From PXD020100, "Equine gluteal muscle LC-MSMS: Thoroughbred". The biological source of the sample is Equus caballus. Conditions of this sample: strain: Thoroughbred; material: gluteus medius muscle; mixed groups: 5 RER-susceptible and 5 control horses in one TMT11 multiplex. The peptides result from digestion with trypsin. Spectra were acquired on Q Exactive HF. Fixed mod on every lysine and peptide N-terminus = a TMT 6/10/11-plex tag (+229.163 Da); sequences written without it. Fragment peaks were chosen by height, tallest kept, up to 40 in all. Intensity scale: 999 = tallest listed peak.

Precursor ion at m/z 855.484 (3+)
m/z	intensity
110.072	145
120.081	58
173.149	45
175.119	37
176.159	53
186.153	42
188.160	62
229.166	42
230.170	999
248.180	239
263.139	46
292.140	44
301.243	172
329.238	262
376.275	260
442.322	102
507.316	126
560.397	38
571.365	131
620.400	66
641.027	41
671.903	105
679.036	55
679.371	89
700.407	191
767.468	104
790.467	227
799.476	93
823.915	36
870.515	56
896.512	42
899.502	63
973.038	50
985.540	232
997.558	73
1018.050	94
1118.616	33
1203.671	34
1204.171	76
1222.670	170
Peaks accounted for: y1 (376.275), y2 (507.316), y3 (620.400), y4 (767.468), y5 (896.512), y6 (997.558), y8 (1222.670), y9^2 (790.467), y15^2 (1118.616), b1 (329.238), b2 (442.322), b3 (571.365), b4 (700.407), b5 (799.476), b6 (870.515), b7 (985.540), b8^2 (671.903), b12^2 (899.502), b13^2 (973.038), a1 (301.243), imm. F (120.081), whole tag (230.170)
Rank 1: VLEEVADKPQTEFLMK, confident, 99%
PTMs: only the fixed ones | Chemical formula: C108[13C]12H197N22[15N]3O33S | Matched intensity: 75% | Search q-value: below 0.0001 | Source protein: Tripartite motif-containing protein 72 (TRIM72, A0A9L0RXQ7) | Residues: 225-240 | Precursor neutral mass: 2563.430 Da